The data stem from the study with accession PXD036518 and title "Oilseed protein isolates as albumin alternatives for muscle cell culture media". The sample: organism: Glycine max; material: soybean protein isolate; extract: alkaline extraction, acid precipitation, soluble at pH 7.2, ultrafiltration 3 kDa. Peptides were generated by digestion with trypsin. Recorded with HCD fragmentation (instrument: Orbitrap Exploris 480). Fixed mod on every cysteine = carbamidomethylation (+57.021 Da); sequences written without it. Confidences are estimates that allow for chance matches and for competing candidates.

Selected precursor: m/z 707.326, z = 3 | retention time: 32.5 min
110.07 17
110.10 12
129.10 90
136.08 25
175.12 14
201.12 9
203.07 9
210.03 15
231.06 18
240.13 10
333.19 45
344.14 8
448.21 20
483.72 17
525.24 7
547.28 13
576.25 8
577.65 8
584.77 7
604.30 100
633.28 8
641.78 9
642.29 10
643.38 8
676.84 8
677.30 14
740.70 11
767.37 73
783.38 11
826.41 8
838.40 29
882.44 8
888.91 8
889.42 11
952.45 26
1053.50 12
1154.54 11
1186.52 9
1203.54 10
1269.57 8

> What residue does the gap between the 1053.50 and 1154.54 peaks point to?
The gap is 101.04, which matches threonine (T), residue mass 101.05.

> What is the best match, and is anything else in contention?
DDINKQHDTTNAYGVDTGR (99%)

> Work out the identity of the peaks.
y1 at 175.12, y3 at 333.19, y4 at 448.21, y5 at 547.28, y6 at 604.30, y7 at 767.37, y8 at 838.40, y9 at 952.45, y10 at 1053.50, y11 at 1154.54, y12 at 1269.57, y16^2 at 888.91, b2 at 231.06, b3 at 344.14, b8^2 at 483.72, b10^2 at 584.77, b11^2 at 641.78, b12^2 at 677.30, b9-H2O^2 at 525.24, b10-NH3^2 at 576.25, a2 at 203.07, immonium H at 110.07, immonium Y at 136.08, b11^2 M+1 at 642.29, y16^2 M+1 at 889.42

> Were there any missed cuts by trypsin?
1 missed: after K5.

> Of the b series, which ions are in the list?
b2, b3, b8, b10, b11 and b12.

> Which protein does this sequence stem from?
Dehydrin (GLYMA_09G185500, K7LEQ5, Glycine max), residues 78 to 96; the same sequence is also encoded elsewhere (other genes: 4).